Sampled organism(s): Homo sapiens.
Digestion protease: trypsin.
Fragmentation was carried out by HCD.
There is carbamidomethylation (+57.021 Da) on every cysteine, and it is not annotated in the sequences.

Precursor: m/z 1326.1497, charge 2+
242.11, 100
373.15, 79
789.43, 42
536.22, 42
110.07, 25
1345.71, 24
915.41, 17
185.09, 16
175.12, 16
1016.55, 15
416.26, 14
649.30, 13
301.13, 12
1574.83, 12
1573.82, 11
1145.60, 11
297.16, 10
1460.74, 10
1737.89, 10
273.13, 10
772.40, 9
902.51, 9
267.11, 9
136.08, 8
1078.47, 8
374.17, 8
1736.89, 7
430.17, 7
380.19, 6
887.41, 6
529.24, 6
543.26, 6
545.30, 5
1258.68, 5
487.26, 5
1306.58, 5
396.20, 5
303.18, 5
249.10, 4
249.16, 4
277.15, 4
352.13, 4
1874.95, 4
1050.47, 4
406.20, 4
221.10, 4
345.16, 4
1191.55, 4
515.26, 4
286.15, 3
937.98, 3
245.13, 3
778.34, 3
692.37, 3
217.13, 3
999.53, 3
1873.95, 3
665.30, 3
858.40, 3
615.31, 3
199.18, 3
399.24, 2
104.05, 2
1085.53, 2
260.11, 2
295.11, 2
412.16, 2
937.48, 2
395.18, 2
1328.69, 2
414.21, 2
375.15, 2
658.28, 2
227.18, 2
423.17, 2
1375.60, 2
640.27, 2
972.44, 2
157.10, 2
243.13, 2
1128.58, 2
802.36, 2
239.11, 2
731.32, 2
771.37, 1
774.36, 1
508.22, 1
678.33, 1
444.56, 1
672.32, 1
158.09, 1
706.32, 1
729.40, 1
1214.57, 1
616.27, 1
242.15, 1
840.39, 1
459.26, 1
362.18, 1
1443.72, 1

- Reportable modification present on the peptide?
  Yes, specifically acetylation on the N-terminus.

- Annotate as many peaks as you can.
  - 175.12: y1
- 303.18: y2
- 416.26: y3
- 545.30: y4
- 692.37: y5
- 789.43: y6
- 902.51: y7
- 1016.55: y8
- 1145.60: y9
- 1258.68: y10
- 1345.71: y11
- 1460.74: y12
- 1573.82: y13
- 1736.89: y14
- 1873.95: y15
- 937.48: y15++
- 185.09: b2
- 242.11: b3
- 373.15: b4
- 536.22: b5
- 649.30: b6
- 778.34: b7
- 915.41: b8
- 1078.47: b9
- 1191.55: b10
- 1306.58: b11
- 158.09: y1-NH3
- 286.15: y2-NH3
- 399.24: y3-NH3
- 772.40: y6-NH3
- 999.53: y8-NH3
- 1328.69: y11-NH3
- 1443.72: y12-NH3
- 1375.60: b12-H2O
- 157.10: a2
- 345.16: a4
- 508.22: a5
- 887.41: a8
- 1050.47: a9
- 217.13: internal PF-CO
- 239.11: internal EH-CO
- 243.13: internal LE
- 245.13: internal PF
- 249.10: internal EH-H2O
- 249.16: internal YL-CO
- 260.11: internal AGM
- 267.11: internal EH
- 273.13: internal HY-CO
- 277.15: internal YL
- 295.11: internal MY
- 301.13: internal HY
- 352.13: internal GMY
- 362.18: internal LEH-H2O
- 374.17: internal PFE
- 380.19: internal LEH
- 406.20: internal YLE
- 412.16: internal EHY-H2O
- 414.21: internal HYL
- 423.17: internal AGMY
- 430.17: internal EHY
- 487.26: internal LPFE
- 529.24: internal HYLD
- 543.26: internal YLEH
- 615.31: internal PFELQ
- 104.05: immonium M
- 110.07: immonium H
- 136.08: immonium Y
- 937.98: y15++ M+1
- 1574.83: y13 M+1
- 1737.89: y14 M+1
- 1874.95: y15 M+1

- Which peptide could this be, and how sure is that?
  [Acetyl]-AAGMYLEHYLDSIENLPFELQR - near certain

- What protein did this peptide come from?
  Inhibitor of growth protein 4 (ING4, Q9UNL4), residues 2 to 23.